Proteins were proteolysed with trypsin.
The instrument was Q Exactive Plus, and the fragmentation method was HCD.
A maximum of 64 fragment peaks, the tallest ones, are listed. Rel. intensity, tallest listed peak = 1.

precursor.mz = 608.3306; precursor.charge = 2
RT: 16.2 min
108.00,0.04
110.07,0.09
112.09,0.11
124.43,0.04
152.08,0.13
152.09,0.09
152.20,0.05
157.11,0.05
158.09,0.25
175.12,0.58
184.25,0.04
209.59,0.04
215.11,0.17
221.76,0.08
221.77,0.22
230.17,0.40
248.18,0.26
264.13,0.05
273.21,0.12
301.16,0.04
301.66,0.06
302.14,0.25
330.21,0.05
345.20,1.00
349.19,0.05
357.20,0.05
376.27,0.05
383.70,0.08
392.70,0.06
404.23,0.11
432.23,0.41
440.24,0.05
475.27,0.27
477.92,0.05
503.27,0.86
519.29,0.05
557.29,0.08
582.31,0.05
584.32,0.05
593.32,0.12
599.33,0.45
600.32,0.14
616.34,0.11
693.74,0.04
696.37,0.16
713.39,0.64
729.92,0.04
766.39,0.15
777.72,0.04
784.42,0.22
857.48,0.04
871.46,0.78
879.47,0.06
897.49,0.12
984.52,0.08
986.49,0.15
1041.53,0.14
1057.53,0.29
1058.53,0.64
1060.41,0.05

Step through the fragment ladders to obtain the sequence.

The precursor sits at m/z 608.3306 with charge 2+, so the neutral mass is 1214.647 Da.

y ladder, starting at 19.018 for water plus a proton, read from the C-terminus:
y1 175.12: +156.10 = R
y ion 519.29: +344.17 = a gap that this step does not resolve
y ion 616.34: +97.05 = P
y ion 713.39: +97.05 = P
y ion 784.42: +71.03 = A
y ion 871.46: +87.04 = S
MH+ - last y ion: 344.19 = D with the terminal +229.16

Stepping through the b ions from the N-terminus, beginning from a proton (1.007):
b1 345.20: +344.19 = D with the terminal +229.16
b2 432.23: +87.03 = S
b3 503.27: +71.04 = A
b4 600.32: +97.05 = P
b ion 897.49: +297.17 = a gap that this step does not resolve
b ion 984.52: +87.03 = S
From the end of the b ladder to the whole peptide (MH+, less water): 213.12 = a mass that would fit G + R, or N + V

Between the cleavages of b 897.49 and y 519.29, by the precursor mass: 200.12 = a mass that would fit L/I + S, or T + V
Between the cleavages of b 984.52 and y 175.12, by the precursor mass: 57.02 = G

Result: [+229.1629]-DSAPP{200.12}SGR, incomplete where a mass is shown.

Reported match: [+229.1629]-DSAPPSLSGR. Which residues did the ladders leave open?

200.12: SL, 200.116 by calculation
Whole peptide: calculated 1214.646 Da, measured 1214.647.

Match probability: 99%
Annotated peaks:
imm. R-NH3: 112.09
y1-H2O: 157.11
y1-NH3: 158.09
y1: 175.12
y2-NH3: 215.11
tag ion: 230.17
y3-H2O: 301.16
y3-NH3: 302.14
b1: 345.20
y7^2+: 357.20
a2: 404.23
b2: 432.23
a3: 475.27
b3: 503.27
y5: 519.29
b4-H2O: 582.31
precursor-H2O^2+: 599.33
b4: 600.32
y6: 616.34
y7-NH3: 696.37
y7: 713.39
b6-H2O: 766.39
y8: 784.42
y9: 871.46
b7-H2O: 879.47
b7: 897.49
b8: 984.52